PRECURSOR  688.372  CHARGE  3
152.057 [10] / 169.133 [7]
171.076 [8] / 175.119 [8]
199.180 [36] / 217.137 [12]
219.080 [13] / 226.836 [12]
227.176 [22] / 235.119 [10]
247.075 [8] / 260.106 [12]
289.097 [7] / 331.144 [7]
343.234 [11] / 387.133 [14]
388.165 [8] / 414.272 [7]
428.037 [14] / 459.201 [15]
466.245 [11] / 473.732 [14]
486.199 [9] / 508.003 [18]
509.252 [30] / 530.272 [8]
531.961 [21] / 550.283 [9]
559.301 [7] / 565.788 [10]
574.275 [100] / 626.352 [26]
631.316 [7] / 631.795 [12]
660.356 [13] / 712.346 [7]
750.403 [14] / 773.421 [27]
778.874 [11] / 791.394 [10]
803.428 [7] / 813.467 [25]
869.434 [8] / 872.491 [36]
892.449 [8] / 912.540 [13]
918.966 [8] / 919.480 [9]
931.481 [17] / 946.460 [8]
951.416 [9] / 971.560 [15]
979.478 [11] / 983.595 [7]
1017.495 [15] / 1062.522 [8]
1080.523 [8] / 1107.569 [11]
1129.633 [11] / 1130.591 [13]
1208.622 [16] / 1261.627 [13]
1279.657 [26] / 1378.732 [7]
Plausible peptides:
* KIIVACGGAVATSTMAAEEIK | 0.90
PTMs: none
Elemental formula: C88H155N23O29S2
Calculated monoisotopic mass: 2062.0802 Da
Intensity explained: 14%
Bond coverage: 8 of 20
Species: Escherichia coli
Observed mass: 2062.094 Da
Residues the ladder does not order: K1-A9, E18-K21
Labelled peaks: b3-H2O++ at 169.133, y6 at 660.356, b17++ at 773.421, y7 at 791.394, b9 at 813.467, y8 at 892.449, b10 at 912.540, y9 at 979.478, y10-H2O at 1062.522, y10 at 1080.523

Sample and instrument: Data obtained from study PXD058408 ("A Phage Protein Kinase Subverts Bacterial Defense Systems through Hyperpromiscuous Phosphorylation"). The origin of the sample is Escherichia coli. Sample conditions: material: cells. The peptides come from proteins digested with trypsin. Fragmentation: HCD.